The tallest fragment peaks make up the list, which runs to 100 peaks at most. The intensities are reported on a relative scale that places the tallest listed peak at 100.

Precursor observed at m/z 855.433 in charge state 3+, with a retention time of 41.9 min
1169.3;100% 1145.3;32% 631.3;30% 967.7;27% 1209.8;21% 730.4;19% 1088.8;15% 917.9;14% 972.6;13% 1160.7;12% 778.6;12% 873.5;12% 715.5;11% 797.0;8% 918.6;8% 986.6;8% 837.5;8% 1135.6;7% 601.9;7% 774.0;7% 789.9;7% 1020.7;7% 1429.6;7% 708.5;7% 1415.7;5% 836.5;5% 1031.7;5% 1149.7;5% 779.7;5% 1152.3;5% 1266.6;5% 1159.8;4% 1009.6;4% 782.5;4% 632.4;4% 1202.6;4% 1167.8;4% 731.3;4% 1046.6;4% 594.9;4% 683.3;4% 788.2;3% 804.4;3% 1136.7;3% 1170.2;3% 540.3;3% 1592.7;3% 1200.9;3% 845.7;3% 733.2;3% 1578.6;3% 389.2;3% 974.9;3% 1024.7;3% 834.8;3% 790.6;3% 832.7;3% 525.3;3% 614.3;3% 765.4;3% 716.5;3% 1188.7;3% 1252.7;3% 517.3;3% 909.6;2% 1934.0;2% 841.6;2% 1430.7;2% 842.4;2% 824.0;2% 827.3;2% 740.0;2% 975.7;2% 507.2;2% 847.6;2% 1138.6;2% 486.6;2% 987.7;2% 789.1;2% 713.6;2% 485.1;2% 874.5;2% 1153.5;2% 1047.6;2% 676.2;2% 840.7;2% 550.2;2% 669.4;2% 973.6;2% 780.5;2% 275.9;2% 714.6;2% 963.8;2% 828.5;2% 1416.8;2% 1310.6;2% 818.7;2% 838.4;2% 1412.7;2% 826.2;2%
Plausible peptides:
#1 NIPTVNE[Methyl]NLE[Methyl]NYYLEVNQLEK: 0.65
#2 NIPTVNE[Methyl]NLENYYLE[Methyl]VNQLEK: 0.20
The peaks do not settle the modification site.
Taxon: Homo sapiens
Identified fragments under the best match: 389.2 (y3); 507.2 (b5-H2O); 517.3 (y4); 525.3 (b5); 614.3 (y5-NH3); 631.3 (y5); 632.4 (y5 M+1); 715.5 (b12(2+)); 730.4 (y6); 731.3 (y6 M+1); 765.4 (b7-NH3); 778.6 (y12(2+)); 782.5 (b7); 797.0 (b13(2+)); 834.8 (y13(2+)); 917.9 (b15(2+)); 967.7 (b16(2+)); 972.6 (y8); 973.6 (y8 M+1); 1009.6 (b9); 1020.7 (y16(2+)); 1024.7 (b17(2+)); 1088.8 (b18(2+)); 1135.6 (y9); 1136.7 (y9 M+1); 1145.3 (b19(2+)); 1160.7 (y19-NH3(2+)); 1169.3 (y19(2+)); 1209.8 (b20(2+)); 1266.6 (b11); 1429.6 (b12); 1430.7 (b12 M+1); 1592.7 (b13); 1934.0 (b16)

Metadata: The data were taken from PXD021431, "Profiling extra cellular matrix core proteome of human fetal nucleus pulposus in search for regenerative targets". The sample originates from Homo sapiens. The peptides come from proteins digested with trypsin. Instrument = LTQ Orbitrap Velos; fragmentation = CID. Fragments were measured at unit resolution, so match them within 0.5 m/z.